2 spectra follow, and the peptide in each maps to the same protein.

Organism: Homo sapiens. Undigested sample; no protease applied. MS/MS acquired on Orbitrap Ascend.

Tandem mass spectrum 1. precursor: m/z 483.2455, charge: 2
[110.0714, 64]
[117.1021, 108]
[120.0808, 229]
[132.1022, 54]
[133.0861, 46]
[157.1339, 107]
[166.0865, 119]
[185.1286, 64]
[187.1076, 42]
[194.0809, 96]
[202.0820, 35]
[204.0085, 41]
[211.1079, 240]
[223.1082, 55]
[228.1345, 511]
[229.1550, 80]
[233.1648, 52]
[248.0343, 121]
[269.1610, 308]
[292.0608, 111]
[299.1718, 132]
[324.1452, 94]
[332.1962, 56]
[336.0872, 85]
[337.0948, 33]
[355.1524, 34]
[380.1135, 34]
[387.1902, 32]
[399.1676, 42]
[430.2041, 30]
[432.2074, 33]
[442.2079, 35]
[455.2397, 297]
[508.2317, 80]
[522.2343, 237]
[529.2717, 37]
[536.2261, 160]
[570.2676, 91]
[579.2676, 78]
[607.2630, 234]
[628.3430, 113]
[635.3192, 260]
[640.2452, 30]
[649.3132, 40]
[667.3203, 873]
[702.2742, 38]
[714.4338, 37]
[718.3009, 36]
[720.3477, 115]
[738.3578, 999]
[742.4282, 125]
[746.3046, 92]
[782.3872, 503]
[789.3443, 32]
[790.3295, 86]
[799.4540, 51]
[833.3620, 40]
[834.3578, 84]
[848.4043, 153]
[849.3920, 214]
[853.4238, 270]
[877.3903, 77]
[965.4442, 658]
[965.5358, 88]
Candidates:
  VQAPDWHL (99%)
Matched peaks:
110.07 imm. H
132.10 y1
211.11 b2-NH3
228.13 b2
269.16 y2
299.17 b3
324.15 int(WH)
399.17 int(PDW)
455.24 y3
536.23 int(PDWH)
570.27 y4
649.31 y5-H2O
667.32 y5
720.35 y6-H2O
738.36 y6
848.40 y7-H2O
849.39 y7-NH3

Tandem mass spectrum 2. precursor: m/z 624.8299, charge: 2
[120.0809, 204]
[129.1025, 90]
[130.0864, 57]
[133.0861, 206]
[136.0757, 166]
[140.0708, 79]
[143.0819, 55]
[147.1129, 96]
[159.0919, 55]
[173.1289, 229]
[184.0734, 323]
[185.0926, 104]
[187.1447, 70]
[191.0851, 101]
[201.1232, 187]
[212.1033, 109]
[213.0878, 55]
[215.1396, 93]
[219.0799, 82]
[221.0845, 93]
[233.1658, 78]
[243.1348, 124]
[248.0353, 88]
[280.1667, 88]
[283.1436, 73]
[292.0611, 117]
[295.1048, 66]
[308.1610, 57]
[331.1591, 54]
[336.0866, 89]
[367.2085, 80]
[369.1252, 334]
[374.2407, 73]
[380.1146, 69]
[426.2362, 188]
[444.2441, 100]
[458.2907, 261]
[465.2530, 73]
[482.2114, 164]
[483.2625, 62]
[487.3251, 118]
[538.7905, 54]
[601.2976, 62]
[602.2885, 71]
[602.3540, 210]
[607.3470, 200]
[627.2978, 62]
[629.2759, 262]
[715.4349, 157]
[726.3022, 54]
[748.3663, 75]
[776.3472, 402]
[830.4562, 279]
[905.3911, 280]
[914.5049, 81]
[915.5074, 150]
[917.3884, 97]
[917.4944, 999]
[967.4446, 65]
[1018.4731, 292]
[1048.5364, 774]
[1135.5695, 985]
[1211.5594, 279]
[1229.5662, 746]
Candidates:
  ISMSDIDLNLK (99%)
Matched peaks:
129.10 y1-H2O
130.09 y1-NH3
147.11 y1
173.13 a2
201.12 b2
374.24 y3
487.33 y4
602.35 y5
715.43 y6
830.46 y7
917.49 y8
1048.54 y9
1135.57 y10

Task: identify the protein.
Neuroblast differentiation-associated protein AHNAK (AHNAK, Q09666).